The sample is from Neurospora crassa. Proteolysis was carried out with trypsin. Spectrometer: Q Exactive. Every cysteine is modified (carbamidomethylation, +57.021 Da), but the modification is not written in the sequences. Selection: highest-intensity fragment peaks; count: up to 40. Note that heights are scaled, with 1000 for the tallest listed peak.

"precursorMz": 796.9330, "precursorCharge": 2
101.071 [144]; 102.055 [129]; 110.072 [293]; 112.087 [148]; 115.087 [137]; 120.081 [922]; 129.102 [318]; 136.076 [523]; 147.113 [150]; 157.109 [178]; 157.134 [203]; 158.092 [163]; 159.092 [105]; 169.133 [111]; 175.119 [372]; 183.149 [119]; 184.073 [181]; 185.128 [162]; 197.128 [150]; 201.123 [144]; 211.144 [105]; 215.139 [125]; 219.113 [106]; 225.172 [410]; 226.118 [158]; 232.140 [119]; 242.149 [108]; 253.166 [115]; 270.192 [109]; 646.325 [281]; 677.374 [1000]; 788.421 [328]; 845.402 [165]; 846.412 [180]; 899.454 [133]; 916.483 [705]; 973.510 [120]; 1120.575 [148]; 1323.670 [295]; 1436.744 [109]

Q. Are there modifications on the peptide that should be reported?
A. None to report.

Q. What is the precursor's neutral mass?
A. 1591.851 Da = 2 × (m/z − 1.00728).

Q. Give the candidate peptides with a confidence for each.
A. RLPSSFIDGFLQGR
Probability: 99%

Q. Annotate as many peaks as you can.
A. 101.071 immonium Q, 112.087 immonium R-NH3, 120.081 immonium F, 157.109 y1-H2O, 158.092 y1-NH3, 175.119 y1, 183.149 int(LP-CO), 211.144 int(LP), 232.140 y2, 242.149 int(LQ), 253.166 b2-NH3, 270.192 b2, 677.374 y6, 788.421 parent-NH3 2+, 899.454 b8-NH3, 916.483 b8, 973.510 b9, 1120.575 b10, 1323.670 y12, 1436.744 y13

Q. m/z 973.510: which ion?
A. m/z 973.510 = b9; the first 9 residues (RLPSSFIDG), charge 1+.

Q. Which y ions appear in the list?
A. y1, y2, y6, y12 and y13.

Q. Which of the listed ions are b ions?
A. b2, b8, b9 and b10.

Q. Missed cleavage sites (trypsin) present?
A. Cleavage did not occur after R1; the total is 1.